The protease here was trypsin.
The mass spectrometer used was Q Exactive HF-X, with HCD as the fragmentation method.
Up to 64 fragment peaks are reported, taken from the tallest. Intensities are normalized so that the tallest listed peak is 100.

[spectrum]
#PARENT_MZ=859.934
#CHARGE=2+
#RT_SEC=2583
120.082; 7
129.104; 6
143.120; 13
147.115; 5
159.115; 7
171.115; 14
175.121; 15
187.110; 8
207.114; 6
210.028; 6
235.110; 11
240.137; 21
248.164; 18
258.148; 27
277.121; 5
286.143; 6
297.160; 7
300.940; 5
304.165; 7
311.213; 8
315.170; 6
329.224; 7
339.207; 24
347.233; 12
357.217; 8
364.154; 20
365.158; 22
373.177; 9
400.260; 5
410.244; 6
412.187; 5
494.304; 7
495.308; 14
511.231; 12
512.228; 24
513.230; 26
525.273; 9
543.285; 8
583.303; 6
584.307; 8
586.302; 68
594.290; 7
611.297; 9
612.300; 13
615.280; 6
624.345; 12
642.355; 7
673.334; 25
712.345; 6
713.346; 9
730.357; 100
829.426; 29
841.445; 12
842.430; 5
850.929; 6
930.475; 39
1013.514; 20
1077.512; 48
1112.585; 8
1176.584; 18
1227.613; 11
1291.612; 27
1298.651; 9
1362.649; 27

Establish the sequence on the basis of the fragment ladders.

Since the precursor at m/z 859.934 has charge 2+, its neutral mass is 1717.853 Da.

With water plus a proton (19.018) as the starting point, the y ladder from the C-terminus reads:
y1 175.121: +156.103 = R
y2 304.165: +129.044 = E
y? 586.302: +282.137 = a gap of unknown composition
y? 673.334: +87.032 = S
y? 730.357: +57.023 = G
y? 829.426: +99.069 = V
y? 930.475: +101.049 = T
y? 1077.512: +147.037 = M(+15.99)
y? 1176.584: +99.072 = V
y? 1291.612: +115.028 = D
y? 1362.649: +71.037 = A
Remaining mass between the last y ion and MH+: 356.21 = a gap of unknown composition

Starting from a proton (1.007), the b series reads from the N-terminus:
b2 171.115: +170.108 = a gap that could be A + V, or G + L/I
b3 258.148: +87.033 = S
b4 357.217: +99.069 = V
b? 543.285: +186.068 = a gap that could be W, or A + D, or E + G
b? 642.355: +99.070 = V

Putting the steps together: <170.108>SVADVM(+15.99)TVGS<282.137>ER. This is not a full sequence.

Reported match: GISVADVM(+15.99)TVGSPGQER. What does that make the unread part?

GI weighs 170.106, for the gap of 170.108.
PGQ weighs 282.133, for the gap of 282.137.
The peptide's calculated mass is 1717.830 Da.

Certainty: very high, 99%
Labelled peaks:
143.12  a2+
159.12  internal SV-CO
171.12  b2+
175.12  y1+
187.11  internal SV
240.14  b3-H2O+
258.15  b3+
286.14  internal VAD
304.17  y2+
329.22  a4+
339.21  b4-H2O+
357.22  b4+
373.18  internal SVAD
410.24  b5-H2O+
412.19  internal PGQE
525.27  b6-H2O+
543.29  b6+
586.30  y5+
624.35  b7-H2O+
642.36  b7+
673.33  y6+
712.35  y7-H2O+
730.36  y7+
829.43  y8+
850.93  parent-H2O++
930.48  y9+
1013.51  y10-CH4SO+
1077.51  y10+
1112.59  y11-CH4SO+
1176.58  y11+
1227.61  y12-CH4SO+
1291.61  y12+
1298.65  y13-CH4SO+
1362.65  y13+